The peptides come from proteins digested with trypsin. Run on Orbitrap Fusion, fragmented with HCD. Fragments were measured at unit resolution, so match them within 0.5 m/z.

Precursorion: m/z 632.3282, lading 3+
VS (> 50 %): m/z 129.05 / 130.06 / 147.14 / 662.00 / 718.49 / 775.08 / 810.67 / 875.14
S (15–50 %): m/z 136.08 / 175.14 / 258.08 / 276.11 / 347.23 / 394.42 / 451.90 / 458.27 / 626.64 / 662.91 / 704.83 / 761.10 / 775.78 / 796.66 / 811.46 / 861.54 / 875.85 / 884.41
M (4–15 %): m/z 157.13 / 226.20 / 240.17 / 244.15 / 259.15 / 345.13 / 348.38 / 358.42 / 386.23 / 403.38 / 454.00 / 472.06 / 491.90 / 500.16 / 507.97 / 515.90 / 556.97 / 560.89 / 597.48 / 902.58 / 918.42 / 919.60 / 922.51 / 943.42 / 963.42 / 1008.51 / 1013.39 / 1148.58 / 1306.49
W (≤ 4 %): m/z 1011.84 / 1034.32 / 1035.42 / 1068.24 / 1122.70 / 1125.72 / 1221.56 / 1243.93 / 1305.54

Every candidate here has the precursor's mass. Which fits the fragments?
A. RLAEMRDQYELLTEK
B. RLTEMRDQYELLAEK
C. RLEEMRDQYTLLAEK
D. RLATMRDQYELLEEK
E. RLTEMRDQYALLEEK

RLTEMRDQYELLAEK, choice B.

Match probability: 99%
Marked peaks:
a1 or y1-18	129.05
y1-17	130.06
imm(Y)	136.08
y1	147.14
y2	276.11
y3	347.23
b6(2+)	394.42
b7(2+)	451.90
b4	500.16
b8(2+)	515.90
b9(2+)	597.48
prec-18(3+)	626.64
b10(2+)	662.00
b11(2+)	718.49
b12(2+)	775.08
b13(2+)	810.67
b14(2+)	875.14
b7-18	884.41
b7	902.58
b10-17	1305.54